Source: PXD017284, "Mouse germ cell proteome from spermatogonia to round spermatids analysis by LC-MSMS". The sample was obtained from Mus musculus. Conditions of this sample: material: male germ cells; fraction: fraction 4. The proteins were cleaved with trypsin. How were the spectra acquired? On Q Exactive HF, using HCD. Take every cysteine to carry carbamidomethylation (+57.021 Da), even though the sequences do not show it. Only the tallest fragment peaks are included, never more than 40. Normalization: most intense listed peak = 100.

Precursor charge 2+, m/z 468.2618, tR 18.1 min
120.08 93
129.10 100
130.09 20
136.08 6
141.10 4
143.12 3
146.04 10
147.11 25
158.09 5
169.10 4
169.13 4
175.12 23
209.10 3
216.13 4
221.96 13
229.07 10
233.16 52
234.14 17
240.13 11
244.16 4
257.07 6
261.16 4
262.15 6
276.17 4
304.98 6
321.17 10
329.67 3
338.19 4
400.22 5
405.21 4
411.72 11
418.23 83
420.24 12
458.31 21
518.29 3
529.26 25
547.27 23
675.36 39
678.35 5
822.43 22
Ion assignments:
| m/z | ion |
|---|---|
| 147.11 | y(1) +K |
| 234.14 | y(2) +S |
| 321.17 | y(3) +S |
| 418.23 | y(4) +P |
| 547.27 | y(5) +E |
| 675.36 | y(6) +K |
| 338.19 | y(6)++ |
| 822.43 | y(7) +F |
| 411.72 | y(7)++ |
| 261.16 | b(2) +LF |
| 518.29 | b(4) +KE |
| 129.10 | y(1)-H2O |
| 130.09 | y(1)-NH3 |
| 216.13 | y(2)-H2O |
| 400.22 | y(4)-H2O |
| 529.26 | y(5)-H2O |
| 329.67 | y(6)-NH3++ |
| 233.16 | a(2) |
| 276.17 | internal-FK |
| 405.21 | internal-FKE |
| 120.08 | F immonium |
Candidate peptides:
1. LFKEPSSK [99%]
Elemental formula: C43H70N10O13
Calculated mass: 934.5124 Da
Explained intensity: 78%
Bonds covered: 7 of 7
From protein: Calmodulin-regulated spectrin-associated protein 1 (Camsap1, A2AHC3)
Position in protein: 1446-1453
Measured neutral mass: 934.509 Da